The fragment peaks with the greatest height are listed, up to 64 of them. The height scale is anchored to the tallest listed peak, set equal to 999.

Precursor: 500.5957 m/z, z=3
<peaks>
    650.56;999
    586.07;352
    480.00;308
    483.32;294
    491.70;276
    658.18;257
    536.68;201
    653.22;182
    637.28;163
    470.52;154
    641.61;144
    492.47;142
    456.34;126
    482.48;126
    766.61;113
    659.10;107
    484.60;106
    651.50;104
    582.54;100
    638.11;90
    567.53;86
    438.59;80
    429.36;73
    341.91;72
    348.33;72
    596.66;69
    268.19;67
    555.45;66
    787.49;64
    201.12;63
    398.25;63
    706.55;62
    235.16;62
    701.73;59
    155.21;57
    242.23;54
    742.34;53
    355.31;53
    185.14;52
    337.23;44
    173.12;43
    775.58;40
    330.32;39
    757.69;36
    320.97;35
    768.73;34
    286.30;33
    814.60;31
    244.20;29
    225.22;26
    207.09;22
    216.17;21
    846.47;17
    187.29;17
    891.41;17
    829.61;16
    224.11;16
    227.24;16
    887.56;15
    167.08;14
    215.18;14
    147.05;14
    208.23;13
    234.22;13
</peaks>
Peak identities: 173.12 a2, 185.14 y1, 201.12 b2, 330.32 b3, 341.91 y6++, 398.25 y7++, 429.36 b4, 480.00 y8++, 536.68 y9++, 586.07 y10++, 650.56 y11++, 658.18 b12++
Best hit: AEEVLYITHATSR[+10.0083]
Confidence: 99%
Molecular formula: C59[13C]6H104N14[15N]4O22
Monoisotopic mass: 1498.7655 Da
Mass error: -0.2 ppm
Taxon: Staphylococcus aureus
Measured neutral mass: 1498.765 Da

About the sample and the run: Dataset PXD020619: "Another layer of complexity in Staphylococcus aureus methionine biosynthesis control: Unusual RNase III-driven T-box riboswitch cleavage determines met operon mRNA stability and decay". The sample was obtained from Staphylococcus aureus subsp. aureus str. Newman. Recorded for this sample: strain: Newman; material: cells; medium: chemically defined medium without methionine; treatment: methionine addition after methionine deprivation; dose: 10 mM methionine. Protease used: trypsin. Expect fragment mass errors of up to 0.5 m/z.